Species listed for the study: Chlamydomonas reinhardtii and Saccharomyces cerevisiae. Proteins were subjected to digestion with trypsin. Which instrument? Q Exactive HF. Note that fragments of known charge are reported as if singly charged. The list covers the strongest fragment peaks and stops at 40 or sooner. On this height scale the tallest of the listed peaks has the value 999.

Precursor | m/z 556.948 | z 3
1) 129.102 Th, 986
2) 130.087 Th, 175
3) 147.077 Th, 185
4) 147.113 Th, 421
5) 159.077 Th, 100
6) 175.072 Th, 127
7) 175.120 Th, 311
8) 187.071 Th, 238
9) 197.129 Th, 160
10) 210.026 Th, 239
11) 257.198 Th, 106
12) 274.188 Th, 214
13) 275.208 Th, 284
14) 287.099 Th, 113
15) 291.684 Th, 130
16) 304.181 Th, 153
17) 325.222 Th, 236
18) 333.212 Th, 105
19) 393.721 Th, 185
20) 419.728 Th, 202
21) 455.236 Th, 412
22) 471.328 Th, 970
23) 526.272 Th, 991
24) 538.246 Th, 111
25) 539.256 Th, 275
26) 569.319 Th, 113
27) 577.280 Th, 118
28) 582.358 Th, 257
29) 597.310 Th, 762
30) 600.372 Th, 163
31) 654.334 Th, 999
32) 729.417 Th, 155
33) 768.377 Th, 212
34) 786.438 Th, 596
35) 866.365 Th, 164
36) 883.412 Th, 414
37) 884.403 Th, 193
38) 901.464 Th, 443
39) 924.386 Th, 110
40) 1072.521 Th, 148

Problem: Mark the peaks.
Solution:
ion	m/z
b7	654.334
b5	526.272
y1-H2O	129.102
y4	471.328
b6	597.310
y7	786.438
y8	901.464
y1	147.113
b9	883.412
b4	455.236
y2	275.208
y5-H2O	582.358
GE internal	187.071
PVK internal	325.222
b8	768.377
y7++	393.721
y1-NH3	130.087
b9-NH3	866.365
y5	600.372
PV internal	197.129
y6	729.417
y10	1072.521
y5-H2O++	291.684
a6	569.319
GND internal	287.099
y2-H2O	257.198
SA internal	159.077

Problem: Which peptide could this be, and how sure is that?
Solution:
  RPNSAAGNDGEEPVKK | almost certain

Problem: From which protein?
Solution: Nucleolar protein 6 (NOP6, Q07623, Saccharomyces cerevisiae), residues 42 to 57.